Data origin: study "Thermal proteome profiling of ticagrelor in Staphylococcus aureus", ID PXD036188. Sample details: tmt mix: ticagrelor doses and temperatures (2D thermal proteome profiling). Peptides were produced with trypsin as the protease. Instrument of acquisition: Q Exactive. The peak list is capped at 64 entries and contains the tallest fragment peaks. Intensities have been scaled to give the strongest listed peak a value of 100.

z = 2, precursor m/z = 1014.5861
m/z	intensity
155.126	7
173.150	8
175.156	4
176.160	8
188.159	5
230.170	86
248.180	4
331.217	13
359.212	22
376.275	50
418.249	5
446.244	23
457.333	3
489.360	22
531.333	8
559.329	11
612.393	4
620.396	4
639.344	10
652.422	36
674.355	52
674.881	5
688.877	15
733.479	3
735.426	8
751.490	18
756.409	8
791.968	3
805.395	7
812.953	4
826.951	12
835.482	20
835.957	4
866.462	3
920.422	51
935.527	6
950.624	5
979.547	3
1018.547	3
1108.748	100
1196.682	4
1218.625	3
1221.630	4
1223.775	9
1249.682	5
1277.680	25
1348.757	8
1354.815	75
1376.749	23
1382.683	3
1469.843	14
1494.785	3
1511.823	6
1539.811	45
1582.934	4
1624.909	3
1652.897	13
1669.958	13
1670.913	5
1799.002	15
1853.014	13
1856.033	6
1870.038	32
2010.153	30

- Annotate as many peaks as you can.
  376.28	y1
489.36	y2
652.42	y3
751.49	y4
1108.75	y5
1223.78	y6
612.39	y6 2+
1354.82	y7
1469.84	y8
735.43	y8 2+
1582.93	y9
791.97	y9 2+
1669.96	y10
835.48	y10 2+
359.21	b1
446.24	b2
559.33	b3
674.36	b4
805.40	b5
920.42	b6
1277.68	b7
639.34	b7 2+
1376.75	b8
688.88	b8 2+
1539.81	b9
1652.90	b10
826.95	b10 2+
733.48	y4-H2O
331.22	a1
418.25	a2
531.33	a3
1249.68	a7
1348.76	a8
1511.82	a9
1624.91	a10
457.33	internal K[TMT6plex]V
620.40	internal K[TMT6plex]VY
230.17	tag ion

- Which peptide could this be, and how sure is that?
  [TMT6plex]-ESIDMDK[TMT6plex]VYLK[TMT6plex] - 0.99

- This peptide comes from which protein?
  Methylenetetrahydrofolate--tRNA-(uracil-5-)-methyltransferase TrmFO (trmFO, P64234), residues 168 to 178.

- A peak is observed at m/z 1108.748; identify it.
  The peak at m/z 1108.748 is assigned to y5, which represents the last 5 residues (KVYLK), charge 1+.